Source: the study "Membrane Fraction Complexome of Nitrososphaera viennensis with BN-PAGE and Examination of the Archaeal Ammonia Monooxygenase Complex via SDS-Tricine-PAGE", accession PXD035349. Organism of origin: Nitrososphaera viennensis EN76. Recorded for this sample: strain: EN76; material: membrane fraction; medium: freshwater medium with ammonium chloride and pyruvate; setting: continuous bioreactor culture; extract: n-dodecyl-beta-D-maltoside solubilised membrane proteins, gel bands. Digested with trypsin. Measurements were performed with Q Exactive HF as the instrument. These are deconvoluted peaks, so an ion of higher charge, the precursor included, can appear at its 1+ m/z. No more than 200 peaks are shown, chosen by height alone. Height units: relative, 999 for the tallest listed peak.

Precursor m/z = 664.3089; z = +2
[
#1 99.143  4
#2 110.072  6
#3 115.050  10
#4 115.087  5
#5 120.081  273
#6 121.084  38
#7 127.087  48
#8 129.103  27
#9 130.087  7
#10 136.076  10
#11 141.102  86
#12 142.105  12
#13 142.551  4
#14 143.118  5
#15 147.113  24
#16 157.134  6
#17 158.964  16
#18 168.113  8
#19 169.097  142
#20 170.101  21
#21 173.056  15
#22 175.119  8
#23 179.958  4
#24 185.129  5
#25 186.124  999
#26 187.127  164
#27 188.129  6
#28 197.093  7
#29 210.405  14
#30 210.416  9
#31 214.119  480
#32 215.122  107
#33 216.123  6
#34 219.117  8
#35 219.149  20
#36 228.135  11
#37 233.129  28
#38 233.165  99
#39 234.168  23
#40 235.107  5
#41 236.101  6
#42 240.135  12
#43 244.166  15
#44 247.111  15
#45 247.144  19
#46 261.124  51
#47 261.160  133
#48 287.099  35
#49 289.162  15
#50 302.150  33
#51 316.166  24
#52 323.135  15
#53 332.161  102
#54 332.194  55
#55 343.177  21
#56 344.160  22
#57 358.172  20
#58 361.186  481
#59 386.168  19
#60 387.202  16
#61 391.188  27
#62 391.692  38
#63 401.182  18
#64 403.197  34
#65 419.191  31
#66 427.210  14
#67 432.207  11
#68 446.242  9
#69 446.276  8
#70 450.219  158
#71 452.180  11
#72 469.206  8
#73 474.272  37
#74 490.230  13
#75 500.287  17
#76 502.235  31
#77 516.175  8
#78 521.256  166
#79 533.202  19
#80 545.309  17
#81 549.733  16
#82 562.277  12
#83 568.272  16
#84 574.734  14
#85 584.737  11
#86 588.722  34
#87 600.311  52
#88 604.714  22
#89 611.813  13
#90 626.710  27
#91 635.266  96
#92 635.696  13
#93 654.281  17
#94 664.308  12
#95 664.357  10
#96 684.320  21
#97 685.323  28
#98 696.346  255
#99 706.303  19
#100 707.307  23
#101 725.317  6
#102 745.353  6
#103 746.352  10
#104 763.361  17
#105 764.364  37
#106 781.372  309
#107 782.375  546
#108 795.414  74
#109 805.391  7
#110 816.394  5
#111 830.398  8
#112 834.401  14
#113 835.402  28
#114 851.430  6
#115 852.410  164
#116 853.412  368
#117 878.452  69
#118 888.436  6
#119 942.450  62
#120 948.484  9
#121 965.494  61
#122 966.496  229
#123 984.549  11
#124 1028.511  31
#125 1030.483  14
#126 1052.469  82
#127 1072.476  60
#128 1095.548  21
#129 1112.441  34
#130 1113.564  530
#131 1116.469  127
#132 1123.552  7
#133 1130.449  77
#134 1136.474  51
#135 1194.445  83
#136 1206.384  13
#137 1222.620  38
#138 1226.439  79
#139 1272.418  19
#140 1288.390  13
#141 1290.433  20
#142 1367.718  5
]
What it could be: {"GDNVM[Oxidation]VPYFGGR": "90%"}
Mods: oxidation on M5
Theoretical neutral mass: 1326.6027 Da
Explained intensity: 12%
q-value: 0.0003
Organism: Nitrososphaera viennensis
Measured neutral mass: 1326.603 Da
Ions assigned: 175.12 [y1]; 289.16 [y3]; 696.35 [y6]; 795.41 [y7]; 942.45 [y8]; 173.06 [b2]; 287.10 [b3]; 386.17 [b4]; 533.20 [b5]; 878.45 [y8-CH4SO]; 469.21 [b5-CH4SO]; 516.18 [b5-NH3]; 568.27 [b6-CH4SO]; 1136.47 [b11-NH3]; 358.17 [a4]; 664.31 [prec++]; 120.08 [imm. F]; 136.08 [imm. Y]; 121.08 [imm. F isotope]